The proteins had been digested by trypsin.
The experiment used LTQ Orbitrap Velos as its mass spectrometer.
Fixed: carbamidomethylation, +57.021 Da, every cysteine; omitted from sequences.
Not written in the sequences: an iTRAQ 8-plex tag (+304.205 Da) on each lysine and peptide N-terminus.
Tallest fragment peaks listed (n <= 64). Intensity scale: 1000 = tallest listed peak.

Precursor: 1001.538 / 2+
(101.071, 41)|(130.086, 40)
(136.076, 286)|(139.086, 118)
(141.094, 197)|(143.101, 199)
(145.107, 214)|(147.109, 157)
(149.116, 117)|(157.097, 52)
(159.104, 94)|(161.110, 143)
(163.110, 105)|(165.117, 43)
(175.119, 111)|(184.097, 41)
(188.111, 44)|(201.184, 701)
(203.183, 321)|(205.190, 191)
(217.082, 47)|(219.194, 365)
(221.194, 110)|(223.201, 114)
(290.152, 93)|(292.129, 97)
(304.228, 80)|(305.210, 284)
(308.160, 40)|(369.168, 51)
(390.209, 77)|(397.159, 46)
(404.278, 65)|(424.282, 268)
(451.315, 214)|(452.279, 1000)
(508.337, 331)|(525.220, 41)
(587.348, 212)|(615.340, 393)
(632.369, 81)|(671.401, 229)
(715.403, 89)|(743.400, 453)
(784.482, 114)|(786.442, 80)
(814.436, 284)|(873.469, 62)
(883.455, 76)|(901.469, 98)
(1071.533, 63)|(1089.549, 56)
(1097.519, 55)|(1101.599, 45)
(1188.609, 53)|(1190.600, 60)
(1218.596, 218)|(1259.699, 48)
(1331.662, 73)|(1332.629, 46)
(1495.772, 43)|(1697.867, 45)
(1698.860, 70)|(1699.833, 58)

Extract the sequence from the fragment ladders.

The neutral mass calculated from the precursor m/z 1001.538 and charge 2+ is 2001.061 Da.

y ions: C-terminus first, starting mass water plus a proton (19.018):
y1 451.315: +432.297 = K(+304.21)
y2 508.337: +57.022 = G
y3 671.401: +163.064 = Y
y4 784.482: +113.081 = L/I
y ion 1101.599: +317.117 = possibly M + W (order not shown)
The gap from the last y ion to the whole peptide (MH+) is 900.47, which corresponds to unidentified residues

The b series is read from the N-terminus and starts from a proton (1.007):
b1 452.279: +451.272 = F with the terminal +304.21
b2 615.340: +163.061 = Y
b3 743.400: +128.060 = Q
b4 814.436: +71.036 = A
b5 901.469: +87.033 = S
b7 1089.549: +188.080 = possibly G + M, or S + T (order not shown)
b8 1218.596: +129.047 = E
b9 1331.662: +113.066 = L/I
Last b ion to whole peptide (MH+, less water): 652.40 = unidentified residues

These steps get as far as FYQAS{188.080}ELYGK, leaving the gaps open. L = Leu or Ile.

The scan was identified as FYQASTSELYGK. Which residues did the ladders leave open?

188.080: TS, 188.080 by calculation
Whole peptide: calculated 2001.067 Da, measured 2001.061.

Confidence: 99%
Peaks accounted for: y1 451.315, y2 508.337, y3 671.401, y4 784.482, y7 1101.599, b1 452.279, b2 615.340, b3 743.400, b4 814.436, b5 901.469, b7 1089.549, b8 1218.596, b9 1331.662, b5-H2O 883.455, b7-H2O 1071.533, a1 424.282, a2 587.348, a3 715.403, a4 786.442, a5 873.469, a8 1190.600, internal SE 217.082, internal YQ 292.129, imm(Q) 101.071, imm(Y) 136.076, tag ion 305.210